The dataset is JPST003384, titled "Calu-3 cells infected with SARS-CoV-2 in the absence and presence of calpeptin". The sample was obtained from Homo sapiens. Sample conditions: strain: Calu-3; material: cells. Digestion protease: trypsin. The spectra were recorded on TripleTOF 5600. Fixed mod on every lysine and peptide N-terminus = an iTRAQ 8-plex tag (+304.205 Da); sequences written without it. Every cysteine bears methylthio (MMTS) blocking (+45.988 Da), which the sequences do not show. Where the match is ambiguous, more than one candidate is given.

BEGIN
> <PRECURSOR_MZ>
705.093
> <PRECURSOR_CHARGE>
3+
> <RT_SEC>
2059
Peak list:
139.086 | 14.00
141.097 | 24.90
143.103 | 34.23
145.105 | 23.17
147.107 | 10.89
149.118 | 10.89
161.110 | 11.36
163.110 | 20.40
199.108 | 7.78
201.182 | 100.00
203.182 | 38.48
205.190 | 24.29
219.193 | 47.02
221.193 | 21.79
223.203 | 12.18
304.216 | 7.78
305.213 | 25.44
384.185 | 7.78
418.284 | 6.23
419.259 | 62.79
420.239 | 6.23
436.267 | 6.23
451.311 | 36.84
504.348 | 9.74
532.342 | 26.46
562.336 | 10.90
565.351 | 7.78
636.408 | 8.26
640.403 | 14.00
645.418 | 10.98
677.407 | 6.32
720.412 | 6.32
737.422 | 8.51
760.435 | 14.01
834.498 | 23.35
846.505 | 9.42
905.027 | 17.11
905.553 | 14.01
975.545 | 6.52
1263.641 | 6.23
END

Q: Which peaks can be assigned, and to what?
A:
whole tag	305.213
int. PTAN	384.185
b1	419.259
y1	451.311
a2	504.348
b2	532.342
y2	565.351
y3	636.408
b6^2	640.403
b3	645.418
y7^2	677.407
y4-NH3	720.412
y5	834.498

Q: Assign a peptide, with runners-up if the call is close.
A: NILDSKPTANK, 99%

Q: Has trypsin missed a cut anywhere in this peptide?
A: None.

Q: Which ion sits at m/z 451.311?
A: Assignment for m/z 451.311: y1, i.e. the last residue (K), charge 1+.

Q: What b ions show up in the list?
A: b1, b2, b3 and b6.